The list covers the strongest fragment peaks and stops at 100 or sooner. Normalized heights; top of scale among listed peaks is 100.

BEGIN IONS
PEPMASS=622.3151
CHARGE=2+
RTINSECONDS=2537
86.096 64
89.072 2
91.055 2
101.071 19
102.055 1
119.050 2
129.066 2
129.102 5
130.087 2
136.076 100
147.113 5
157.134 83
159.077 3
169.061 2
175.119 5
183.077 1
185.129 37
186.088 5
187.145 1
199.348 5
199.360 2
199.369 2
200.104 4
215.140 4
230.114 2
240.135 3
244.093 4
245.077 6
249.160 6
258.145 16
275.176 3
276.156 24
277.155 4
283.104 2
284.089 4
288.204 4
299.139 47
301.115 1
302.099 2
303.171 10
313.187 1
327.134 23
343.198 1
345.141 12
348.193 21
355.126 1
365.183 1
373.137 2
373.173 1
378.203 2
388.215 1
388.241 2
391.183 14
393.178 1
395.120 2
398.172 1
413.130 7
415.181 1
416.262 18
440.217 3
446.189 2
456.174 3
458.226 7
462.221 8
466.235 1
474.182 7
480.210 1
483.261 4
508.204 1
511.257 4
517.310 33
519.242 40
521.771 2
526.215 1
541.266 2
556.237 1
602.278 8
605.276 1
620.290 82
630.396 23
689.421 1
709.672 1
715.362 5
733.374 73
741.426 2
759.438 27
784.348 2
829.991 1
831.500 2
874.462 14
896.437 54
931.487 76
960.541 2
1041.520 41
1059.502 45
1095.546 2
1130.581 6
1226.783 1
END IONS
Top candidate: AIYYITGADEK
Conf.: confident
Chemical formula: C57H86N12O19; Theoretical neutral mass: 1242.6132 Da; Mass error: +2.0 ppm; Measured neutral mass: 1242.616 Da
Peak labels: 147.113 = y1 | 276.156 = y2 | 391.183 = y3 | 462.221 = y4 | 519.242 = y5 | 620.290 = y6 | 733.374 = y7 | 896.437 = y8 | 1059.502 = y9 | 185.129 = b2 | 348.193 = b3 | 511.257 = b4 | 129.102 = y1-H2O | 130.087 = y1-NH3 | 258.145 = y2-H2O | 373.173 = y3-H2O | 602.278 = y6-H2O | 715.362 = y7-H2O | 157.134 = a2 | 483.261 = a4 | 101.071 = int. GA-CO | 129.066 = int. GA | 159.077 = int. TG | 187.145 = int. IT-CO | 215.140 = int. IT | 230.114 = int. TGA | 244.093 = int. GAD | 245.077 = int. DE | 249.160 = int. IY-CO | 277.155 = int. IY | 299.139 = int. YY-CO | 327.134 = int. YY | 343.198 = int. ITGA | 345.141 = int. TGAD | 373.137 = int. GADE | 378.203 = int. YIT | 440.217 = int. IYY | 541.266 = int. YYIT | 86.096 = Imm-L/I | 102.055 = Imm-E | 136.076 = Imm-Y

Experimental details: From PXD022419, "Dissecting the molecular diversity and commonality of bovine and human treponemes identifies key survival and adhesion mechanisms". The sample: organism: Treponema phagedenis; material: cell pellet. Proteolysis: trypsin. Instrument = Q Exactive.